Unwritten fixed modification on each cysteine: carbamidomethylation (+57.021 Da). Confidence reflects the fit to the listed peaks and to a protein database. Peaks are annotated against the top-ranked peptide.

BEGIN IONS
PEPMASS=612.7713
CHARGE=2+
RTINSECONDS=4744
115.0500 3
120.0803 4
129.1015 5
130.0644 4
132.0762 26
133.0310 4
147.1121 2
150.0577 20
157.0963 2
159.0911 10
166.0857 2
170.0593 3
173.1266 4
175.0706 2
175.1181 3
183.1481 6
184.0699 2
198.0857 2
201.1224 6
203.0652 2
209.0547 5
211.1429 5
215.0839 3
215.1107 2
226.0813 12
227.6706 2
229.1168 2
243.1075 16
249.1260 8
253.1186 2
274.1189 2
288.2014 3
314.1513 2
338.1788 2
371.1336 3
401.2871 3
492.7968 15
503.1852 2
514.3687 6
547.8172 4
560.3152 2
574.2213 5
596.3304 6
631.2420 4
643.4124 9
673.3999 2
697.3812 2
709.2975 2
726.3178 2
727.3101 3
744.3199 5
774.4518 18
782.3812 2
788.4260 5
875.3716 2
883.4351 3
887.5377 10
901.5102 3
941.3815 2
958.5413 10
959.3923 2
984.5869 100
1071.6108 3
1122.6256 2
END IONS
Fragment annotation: y1 150.0577, y2 249.1260, b2 203.0652, b4 503.1852, b5 574.2213, b6 631.2420, b7 744.3199, b8 875.3716, b3-H2O 371.1336, b7-H2O 726.3178, b7-NH3 727.3101, b9-NH3 959.3923, a2 175.0706, W immonium 159.0911
Best candidate: DSWNAGIMTVM
Confidence: almost certain, 99%
Mods: none
Bonds covered: 8 of 10
Protein match: MICOS complex subunit MIC13 (MICOS13, Q5XKP0)
Position in protein: 82-92
Organism: Homo sapiens
Peptide ends: one end was not made by the enzyme
Order not shown by the fragments: D1-S2, W3-N4

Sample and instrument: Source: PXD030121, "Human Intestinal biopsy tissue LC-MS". The sample under study is from Homo sapiens. Recorded for this sample: material: colon biopsy tissue; clinical group: severe ulcerative colitis; treatment: none (no infliximab history). Protease used: trypsin. MS instrument: Orbitrap Exploris 480 | fragmentation: HCD.